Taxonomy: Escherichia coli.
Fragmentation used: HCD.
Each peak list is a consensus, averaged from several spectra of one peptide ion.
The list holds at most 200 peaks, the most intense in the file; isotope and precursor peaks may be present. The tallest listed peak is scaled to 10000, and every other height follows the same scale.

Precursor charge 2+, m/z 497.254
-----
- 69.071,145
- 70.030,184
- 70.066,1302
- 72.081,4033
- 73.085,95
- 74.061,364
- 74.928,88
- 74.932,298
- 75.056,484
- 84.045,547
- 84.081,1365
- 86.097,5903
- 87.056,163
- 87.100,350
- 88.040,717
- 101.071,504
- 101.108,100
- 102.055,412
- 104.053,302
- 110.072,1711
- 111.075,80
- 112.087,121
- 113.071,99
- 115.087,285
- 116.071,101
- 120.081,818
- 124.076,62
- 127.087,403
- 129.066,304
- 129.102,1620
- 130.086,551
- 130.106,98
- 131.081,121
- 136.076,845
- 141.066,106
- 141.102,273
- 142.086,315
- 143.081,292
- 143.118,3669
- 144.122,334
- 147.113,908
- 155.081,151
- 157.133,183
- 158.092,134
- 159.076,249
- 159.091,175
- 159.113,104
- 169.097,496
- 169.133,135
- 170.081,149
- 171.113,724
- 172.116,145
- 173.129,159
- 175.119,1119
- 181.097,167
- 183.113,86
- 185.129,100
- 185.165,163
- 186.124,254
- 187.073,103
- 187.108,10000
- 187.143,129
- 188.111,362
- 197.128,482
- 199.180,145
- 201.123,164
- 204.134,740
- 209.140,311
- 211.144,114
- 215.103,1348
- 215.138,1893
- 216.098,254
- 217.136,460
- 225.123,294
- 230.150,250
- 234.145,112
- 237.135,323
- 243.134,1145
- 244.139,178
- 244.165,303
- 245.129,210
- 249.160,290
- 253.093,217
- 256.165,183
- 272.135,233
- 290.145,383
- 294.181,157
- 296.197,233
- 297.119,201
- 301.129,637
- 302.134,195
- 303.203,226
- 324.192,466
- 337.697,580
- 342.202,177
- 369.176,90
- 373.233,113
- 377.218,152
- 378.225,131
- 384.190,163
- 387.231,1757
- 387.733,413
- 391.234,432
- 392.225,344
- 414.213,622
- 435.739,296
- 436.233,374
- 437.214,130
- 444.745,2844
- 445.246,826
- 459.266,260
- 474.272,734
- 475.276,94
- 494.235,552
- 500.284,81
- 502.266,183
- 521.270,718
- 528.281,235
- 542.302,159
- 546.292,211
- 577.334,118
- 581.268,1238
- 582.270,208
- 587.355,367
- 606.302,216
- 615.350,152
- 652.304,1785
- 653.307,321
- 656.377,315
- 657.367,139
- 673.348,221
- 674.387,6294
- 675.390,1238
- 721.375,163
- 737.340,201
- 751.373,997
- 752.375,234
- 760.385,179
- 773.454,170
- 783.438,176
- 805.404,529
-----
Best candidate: ELVASGFN(+0.98)R
Match confidence: almost certain
Mods: deamidation on N8; Calculated monoisotopic mass: 992.4927 Da; Protein's organism: Escherichia coli
Fragment matches:
72.081 imm(V)
73.085 imm(V) 13C
84.045 imm(E-H2O)
86.097 imm(L/I)
87.100 imm(L/I) 13C
102.055 a1+
112.087 imm(R-NH3)
120.081 imm(F)
158.092 y1-NH3+
175.119 y1+
215.138 a2+
216.098 int ASG
225.123 b2-H2O+
243.134 b2+
244.139 b2+ 13C
272.135 y2-H2O+
290.145 y2+
324.192 b3-H2O+
342.202 b3+
437.214 y3+
494.235 y4+
581.268 y5+
582.270 y5+ 13C
652.304 y6+
653.307 y6+ 13C
751.373 y7+
752.375 y7+ 13C